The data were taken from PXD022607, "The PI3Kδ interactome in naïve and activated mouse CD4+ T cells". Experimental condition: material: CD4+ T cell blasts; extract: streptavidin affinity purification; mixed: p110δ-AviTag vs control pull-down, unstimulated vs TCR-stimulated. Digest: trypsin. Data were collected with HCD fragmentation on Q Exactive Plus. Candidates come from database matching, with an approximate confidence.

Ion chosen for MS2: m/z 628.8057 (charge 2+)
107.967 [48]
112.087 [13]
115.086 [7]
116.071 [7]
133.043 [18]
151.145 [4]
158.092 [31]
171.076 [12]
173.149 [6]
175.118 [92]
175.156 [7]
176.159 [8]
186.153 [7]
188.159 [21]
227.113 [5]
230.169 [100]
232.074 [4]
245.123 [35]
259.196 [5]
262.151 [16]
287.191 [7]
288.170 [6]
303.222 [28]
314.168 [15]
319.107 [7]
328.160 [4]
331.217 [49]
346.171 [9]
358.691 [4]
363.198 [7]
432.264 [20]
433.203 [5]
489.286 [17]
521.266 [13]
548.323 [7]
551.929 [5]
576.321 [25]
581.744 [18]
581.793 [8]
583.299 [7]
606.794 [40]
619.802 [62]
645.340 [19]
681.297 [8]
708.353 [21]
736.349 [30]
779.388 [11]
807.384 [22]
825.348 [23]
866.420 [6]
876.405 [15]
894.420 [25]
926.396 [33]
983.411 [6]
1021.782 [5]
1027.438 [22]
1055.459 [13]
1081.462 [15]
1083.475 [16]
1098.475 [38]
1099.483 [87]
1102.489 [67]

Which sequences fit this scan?
1) [+229.1629]-TTGSC[+57.0215]ASTSR (0.99)

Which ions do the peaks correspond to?
imm R-NH3 112.087 | imm C(cam) 133.043 | y1-NH3 158.092 | y1 175.118 | cleaved tag 230.169 | C[+57.0215]A internal 232.074 | y2-NH3 245.123 | y2 262.151 | a1 303.222 | SC[+57.0215]A internal 319.107 | b1 331.217 | y3-NH3 346.171 | y3 363.198 | b2 432.264 | y4-NH3 433.203 | b3 489.286 | y5 521.266 | a4 548.323 | b4 576.321 | precursor-H2O 2+ 619.802 | y6 681.297 | a5 708.353 | b5 736.349 | a6 779.388 | b6 807.384 | y8 825.348 | a7 866.420 | b7-H2O 876.405 | b7 894.420 | y9 926.396

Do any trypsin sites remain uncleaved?
No site was missed.

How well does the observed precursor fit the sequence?
The calculated m/z equals 628.8088; accordingly, the error equals -4.9 ppm.

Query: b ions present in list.
b1, b2, b3, b4, b5, b6 and b7.

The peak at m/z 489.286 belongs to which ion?
m/z 489.286 is assigned as b3, that is, the first 3 residues (TTG), charge 1+.